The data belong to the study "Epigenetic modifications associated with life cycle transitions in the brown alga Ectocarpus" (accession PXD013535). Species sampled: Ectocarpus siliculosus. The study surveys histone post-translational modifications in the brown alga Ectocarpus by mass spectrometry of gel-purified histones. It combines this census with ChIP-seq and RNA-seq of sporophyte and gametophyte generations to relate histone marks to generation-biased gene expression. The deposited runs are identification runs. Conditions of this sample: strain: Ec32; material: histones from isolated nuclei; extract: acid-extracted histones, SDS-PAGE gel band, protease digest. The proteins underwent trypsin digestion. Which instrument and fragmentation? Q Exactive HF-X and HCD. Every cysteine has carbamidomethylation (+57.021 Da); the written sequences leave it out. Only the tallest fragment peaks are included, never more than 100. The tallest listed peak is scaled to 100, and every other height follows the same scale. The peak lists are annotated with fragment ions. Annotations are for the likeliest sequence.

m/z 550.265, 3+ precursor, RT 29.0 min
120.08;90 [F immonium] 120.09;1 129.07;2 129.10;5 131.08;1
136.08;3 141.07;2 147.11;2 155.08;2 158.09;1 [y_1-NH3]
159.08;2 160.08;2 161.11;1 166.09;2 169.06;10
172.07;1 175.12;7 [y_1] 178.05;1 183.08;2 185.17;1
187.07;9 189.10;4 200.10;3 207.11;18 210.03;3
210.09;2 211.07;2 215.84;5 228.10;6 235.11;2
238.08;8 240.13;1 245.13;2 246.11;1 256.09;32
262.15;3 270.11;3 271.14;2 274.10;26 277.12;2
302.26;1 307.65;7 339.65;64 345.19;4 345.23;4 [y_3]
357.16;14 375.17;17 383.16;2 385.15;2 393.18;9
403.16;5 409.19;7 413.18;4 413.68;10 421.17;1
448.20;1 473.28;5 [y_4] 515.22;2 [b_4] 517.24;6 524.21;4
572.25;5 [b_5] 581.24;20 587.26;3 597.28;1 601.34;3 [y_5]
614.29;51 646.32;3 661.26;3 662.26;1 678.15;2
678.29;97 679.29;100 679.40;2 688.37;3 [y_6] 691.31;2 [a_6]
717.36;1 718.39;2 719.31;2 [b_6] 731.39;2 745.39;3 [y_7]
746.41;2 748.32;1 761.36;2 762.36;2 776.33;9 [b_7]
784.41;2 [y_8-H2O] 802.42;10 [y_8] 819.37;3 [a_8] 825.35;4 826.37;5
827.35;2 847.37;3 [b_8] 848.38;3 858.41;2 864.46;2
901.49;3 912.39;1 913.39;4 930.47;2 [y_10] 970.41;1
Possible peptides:
#1 NRDEGFGAGGSQQGLR: confident
Modifications: none; Cleavages seen: 11 of 15; Protein match: Calcium homeostasis endoplasmic reticulum protein (Esi_0152_0023, D8LFV9); Location: 147-162; Protein's organism: Ectocarpus siliculosus; Observed mass: 1647.773 Da; Order not fixed by the main ion series: N1-E4, G14-L15
Another precursor seems to contribute: EGSFPGDM[Oxidation]SR [z=2] - b_2 187.07, y_2 262.15, b_3 274.10, y_3 409.19, b_4 421.17, y_4 524.21, y_5 581.24, y_6 678.29, y_7 825.35, y_8 912.39